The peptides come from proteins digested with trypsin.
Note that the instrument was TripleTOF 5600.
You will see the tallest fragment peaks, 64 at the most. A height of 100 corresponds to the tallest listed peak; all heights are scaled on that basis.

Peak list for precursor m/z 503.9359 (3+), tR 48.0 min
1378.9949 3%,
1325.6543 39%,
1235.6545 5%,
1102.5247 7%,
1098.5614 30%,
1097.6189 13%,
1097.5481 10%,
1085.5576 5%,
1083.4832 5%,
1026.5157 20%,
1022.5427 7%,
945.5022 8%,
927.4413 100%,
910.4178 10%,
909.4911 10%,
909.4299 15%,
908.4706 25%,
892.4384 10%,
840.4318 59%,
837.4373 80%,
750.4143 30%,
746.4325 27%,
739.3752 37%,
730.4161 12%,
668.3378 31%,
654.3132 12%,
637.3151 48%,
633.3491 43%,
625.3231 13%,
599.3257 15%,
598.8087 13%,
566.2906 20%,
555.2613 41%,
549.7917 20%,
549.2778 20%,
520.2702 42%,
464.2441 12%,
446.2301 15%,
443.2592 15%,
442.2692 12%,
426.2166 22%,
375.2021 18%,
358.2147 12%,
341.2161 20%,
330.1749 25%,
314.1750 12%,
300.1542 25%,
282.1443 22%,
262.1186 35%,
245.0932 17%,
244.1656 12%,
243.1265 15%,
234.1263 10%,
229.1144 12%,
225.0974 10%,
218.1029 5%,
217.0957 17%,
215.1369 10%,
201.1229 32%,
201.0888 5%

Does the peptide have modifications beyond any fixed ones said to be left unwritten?
Nope.

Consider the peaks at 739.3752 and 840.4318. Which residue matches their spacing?
Observed 101.0566, residue mass 101.0477, matched to threonine (T).

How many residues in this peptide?
Residues: 14.

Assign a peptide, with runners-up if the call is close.
- ALEVAVSTALEHNR (almost certain)

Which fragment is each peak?
300.1542 internal-EVA, 314.1750 b3, 426.2166 y3, 464.2441 y8++, 549.2778 y10++, 555.2613 y4, 598.8087 y11++, 668.3378 y5, 739.3752 y6, 840.4318 y7, 909.4299 y8-H2O, 910.4178 y8-NH3, 927.4413 y8, 1026.5157 y9, 1097.5481 y10, 1325.6543 y12

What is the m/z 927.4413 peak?
The peak at m/z 927.4413 is assigned to y8, which represents the last 8 residues (STALEHNR), charge 1+.